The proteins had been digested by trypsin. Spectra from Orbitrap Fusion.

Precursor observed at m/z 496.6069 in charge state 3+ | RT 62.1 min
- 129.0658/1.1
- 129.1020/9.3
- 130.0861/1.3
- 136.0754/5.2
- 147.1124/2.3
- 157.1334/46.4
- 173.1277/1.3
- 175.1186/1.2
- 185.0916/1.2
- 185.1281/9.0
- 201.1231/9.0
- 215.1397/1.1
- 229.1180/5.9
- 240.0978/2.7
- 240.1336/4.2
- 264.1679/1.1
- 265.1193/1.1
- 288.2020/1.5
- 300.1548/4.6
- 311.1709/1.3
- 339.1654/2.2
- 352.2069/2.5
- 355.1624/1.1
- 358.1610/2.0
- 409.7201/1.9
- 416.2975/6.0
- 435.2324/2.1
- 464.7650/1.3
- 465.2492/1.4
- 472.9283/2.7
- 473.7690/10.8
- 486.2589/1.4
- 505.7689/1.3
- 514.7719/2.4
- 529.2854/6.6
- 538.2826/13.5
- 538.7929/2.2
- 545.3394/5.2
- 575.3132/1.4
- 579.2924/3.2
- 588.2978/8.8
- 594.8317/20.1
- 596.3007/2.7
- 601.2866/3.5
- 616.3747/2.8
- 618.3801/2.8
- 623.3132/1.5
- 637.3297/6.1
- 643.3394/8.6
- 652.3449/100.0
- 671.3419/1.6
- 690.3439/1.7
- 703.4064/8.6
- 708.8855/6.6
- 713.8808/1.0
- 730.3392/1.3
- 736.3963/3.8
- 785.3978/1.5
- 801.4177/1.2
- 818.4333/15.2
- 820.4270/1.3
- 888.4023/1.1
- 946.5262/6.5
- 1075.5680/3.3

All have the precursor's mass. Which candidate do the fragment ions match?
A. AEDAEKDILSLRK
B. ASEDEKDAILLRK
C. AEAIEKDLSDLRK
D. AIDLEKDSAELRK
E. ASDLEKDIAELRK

D; AIDLEKDSAELRK. Matches among the b and y ions: 4 for A, 4 for B, 4 for C, 18 for D and 6 for E.

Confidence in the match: secure, 99%
Identified fragments: 129.1020 y1-H2O; 130.0861 y1-NH3; 147.1124 y1; 157.1334 a2; 185.1281 b2; 201.1231 internal ID-CO; 229.1180 internal ID; 264.1679 y4-H2O++; 300.1548 b3; 352.2069 y6++; 358.1610 internal DLE; 409.7201 y7++; 416.2975 y3; 435.2324 y11+++; 464.7650 y8-H2O++; 465.2492 y8-NH3++; 472.9283 y12+++; 473.7690 y8++; 529.2854 y9-H2O++; 538.2826 y9++; 545.3394 y4; 594.8317 y10++; 616.3747 y5; 643.3394 y11-H2O++; 652.3449 y11++; 703.4064 y6; 708.8855 y12++; 785.3978 b7; 818.4333 y7; 946.5262 y8; 1075.5680 y9